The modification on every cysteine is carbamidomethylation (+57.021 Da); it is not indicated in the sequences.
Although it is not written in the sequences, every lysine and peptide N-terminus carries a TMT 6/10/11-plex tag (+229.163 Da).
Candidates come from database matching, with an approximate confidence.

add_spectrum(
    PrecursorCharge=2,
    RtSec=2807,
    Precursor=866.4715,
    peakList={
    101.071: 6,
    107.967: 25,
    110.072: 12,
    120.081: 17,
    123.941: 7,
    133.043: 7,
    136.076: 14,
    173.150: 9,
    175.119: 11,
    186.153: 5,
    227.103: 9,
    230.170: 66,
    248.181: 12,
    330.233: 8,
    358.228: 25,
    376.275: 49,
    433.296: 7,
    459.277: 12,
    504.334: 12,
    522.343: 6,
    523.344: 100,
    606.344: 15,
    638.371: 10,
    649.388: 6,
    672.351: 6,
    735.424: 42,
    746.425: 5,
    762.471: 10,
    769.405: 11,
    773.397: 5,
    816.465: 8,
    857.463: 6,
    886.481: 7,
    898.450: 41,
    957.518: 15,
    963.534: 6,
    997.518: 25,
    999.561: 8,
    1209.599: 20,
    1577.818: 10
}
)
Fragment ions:
376.275: y1
523.344: y2
638.371: y3
735.424: y4
963.534: y6
358.228: b1
459.277: b2
606.344: b3
769.405: b4
898.450: b5
997.518: b6
1209.599: b8
330.233: a1
857.463: precursor-H2O++
101.071: Q immonium
120.081: F immonium
136.076: Y immonium
230.170: whole tag
Top candidate: QTFYEVPN[Deamidated]FK
Estimated probability: 99%
Lower-ranked matches: n/a
Elemental formula: C77[13C]8H124N14[15N]2O22
Intensity explained: 70%
Bond coverage: 9 of 9
Neutral mass: 1730.928 Da

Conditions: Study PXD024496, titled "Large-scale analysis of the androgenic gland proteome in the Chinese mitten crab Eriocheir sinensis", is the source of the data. Organism(s): Eriocheir sinensis. The sample: material: androgenic gland. For digestion, trypsin was used. Data were collected with HCD fragmentation on Q Exactive HF.